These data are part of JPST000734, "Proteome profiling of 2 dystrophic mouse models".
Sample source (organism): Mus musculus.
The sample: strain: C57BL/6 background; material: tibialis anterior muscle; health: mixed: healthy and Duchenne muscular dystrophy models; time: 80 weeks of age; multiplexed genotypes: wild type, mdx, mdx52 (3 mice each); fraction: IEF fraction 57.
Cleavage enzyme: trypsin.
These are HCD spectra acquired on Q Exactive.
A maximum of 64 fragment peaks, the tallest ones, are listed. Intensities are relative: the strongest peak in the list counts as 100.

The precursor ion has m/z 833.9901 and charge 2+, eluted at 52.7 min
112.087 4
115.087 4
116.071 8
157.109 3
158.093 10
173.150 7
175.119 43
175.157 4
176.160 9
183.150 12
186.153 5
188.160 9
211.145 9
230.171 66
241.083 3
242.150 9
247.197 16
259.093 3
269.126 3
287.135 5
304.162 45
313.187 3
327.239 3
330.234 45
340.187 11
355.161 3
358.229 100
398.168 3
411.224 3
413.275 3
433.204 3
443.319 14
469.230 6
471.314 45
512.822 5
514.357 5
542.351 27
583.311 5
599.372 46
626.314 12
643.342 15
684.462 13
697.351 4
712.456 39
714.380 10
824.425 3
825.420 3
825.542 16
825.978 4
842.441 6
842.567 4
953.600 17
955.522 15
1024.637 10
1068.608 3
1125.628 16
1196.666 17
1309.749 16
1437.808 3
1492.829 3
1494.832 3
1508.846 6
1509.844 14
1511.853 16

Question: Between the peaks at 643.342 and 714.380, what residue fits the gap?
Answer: A residue mass of 71.037, that of alanine (A), matches the observed gap of 71.038.

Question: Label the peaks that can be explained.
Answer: y1+ +R 175.119, y2+ +E 304.162, y3+ +E 433.204, y5+ +PL 643.342, y6+ +A 714.380, y7+ +Q 842.441, y8+ +L 955.522, y9+ +I 1068.608, y10+ +G 1125.628, y11+ +A 1196.666, y12+ +L 1309.749, b1+ +(tmt)-Q 358.229, b2+ +L 471.314, b3+ +A 542.351, b4+ +G 599.372, b5+ +I 712.456, b6+ +L 825.542, b7+ +Q 953.600, b8+ +A 1024.637, y1-H2O+ 157.109, y1-NH3+ 158.093, y2-NH3+ 287.135, y5-NH3+ 626.314, y6-NH3+ 697.351, y7-H2O+ 824.425, a1+ 330.234, a2+ 443.319, a3+ 514.357, a5+ 684.462, internal PL-CO 183.150, internal PL 211.145, internal EE-H2O 241.083, internal LQ 242.150, internal EE 259.093, internal LQA 313.187, internal PLE 340.187, internal APLE 411.224, internal PLEE 469.230, imm(R-NH3) 112.087, intact tag 230.171

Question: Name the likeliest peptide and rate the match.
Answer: (tmt)-QLAGILQAPLEER
Conf.: 99%

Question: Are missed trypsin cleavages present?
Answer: Missed cleavages: none.

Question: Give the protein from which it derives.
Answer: Vacuolar protein-sorting-associated protein 36 (Vps36, Q91XD6), residues 248 to 260.

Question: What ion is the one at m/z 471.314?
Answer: m/z 471.314 is labelled b2+, which refers to the first 2 residues (QL), charge 1+.

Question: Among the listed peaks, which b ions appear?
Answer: b1, b2, b3, b4, b5, b6, b7 and b8.